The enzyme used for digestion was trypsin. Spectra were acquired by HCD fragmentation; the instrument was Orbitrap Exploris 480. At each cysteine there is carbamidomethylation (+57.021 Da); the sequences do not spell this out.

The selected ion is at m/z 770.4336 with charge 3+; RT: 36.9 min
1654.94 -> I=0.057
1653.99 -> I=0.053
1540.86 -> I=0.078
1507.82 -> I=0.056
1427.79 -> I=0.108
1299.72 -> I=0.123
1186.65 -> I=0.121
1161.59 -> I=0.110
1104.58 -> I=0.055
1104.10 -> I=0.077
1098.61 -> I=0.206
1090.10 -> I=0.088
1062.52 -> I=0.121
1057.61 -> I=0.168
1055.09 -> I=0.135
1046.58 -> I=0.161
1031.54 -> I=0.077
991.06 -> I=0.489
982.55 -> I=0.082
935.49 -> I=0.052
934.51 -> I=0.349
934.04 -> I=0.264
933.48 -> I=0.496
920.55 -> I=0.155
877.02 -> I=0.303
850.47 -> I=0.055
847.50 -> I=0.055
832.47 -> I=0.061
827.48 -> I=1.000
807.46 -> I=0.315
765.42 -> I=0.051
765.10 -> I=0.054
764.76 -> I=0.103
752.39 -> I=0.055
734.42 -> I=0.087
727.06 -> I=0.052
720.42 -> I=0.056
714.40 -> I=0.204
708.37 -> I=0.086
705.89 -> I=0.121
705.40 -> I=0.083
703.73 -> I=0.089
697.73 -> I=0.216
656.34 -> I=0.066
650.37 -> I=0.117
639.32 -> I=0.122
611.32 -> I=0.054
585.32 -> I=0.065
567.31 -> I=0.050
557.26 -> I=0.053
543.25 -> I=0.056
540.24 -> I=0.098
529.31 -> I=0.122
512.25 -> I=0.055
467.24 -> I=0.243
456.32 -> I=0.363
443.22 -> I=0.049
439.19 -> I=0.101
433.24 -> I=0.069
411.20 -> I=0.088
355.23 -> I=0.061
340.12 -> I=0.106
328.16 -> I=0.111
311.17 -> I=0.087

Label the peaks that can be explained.
| m/z | ion |
|---|---|
| 456.32 | y4+ |
| 720.42 | y6+ +TY |
| 807.46 | y7+ +S |
| 920.55 | y8+ +I |
| 1057.61 | y9+ +H |
| 529.31 | y9++ |
| 1186.65 | y10+ +E |
| 1299.72 | y11+ +L |
| 650.37 | y11++ |
| 1427.79 | y12+ +Q |
| 714.40 | y12++ |
| 1540.86 | y13+ +L |
| 827.48 | y14++ +L |
| 877.02 | y15++ +V |
| 934.04 | y16++ +N |
| 991.06 | y17++ +N |
| 1055.09 | y18++ +Q |
| 703.73 | y18+++ |
| 1098.61 | y19++ +S |
| 443.22 | b4+ |
| 557.26 | b5+ +N |
| 656.34 | b6+ +V |
| 705.40 | y12-H2O++ |
| 705.89 | y12-NH3++ |
| 982.55 | y17-NH3++ |
| 1046.58 | y18-NH3++ |
| 1090.10 | y19-NH3++ |
| 311.17 | b3-H2O+ |
| 540.24 | b5-NH3+ |
| 639.32 | b6-NH3+ |
| 752.39 | b7-NH3+ |
| 764.76 | parent-NH3+++ |
| 328.16 | int. NNV |
| 355.23 | int. LLQ |

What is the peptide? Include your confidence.
LSQNNVLLQLEHISTYPLVK
Match probability: 99%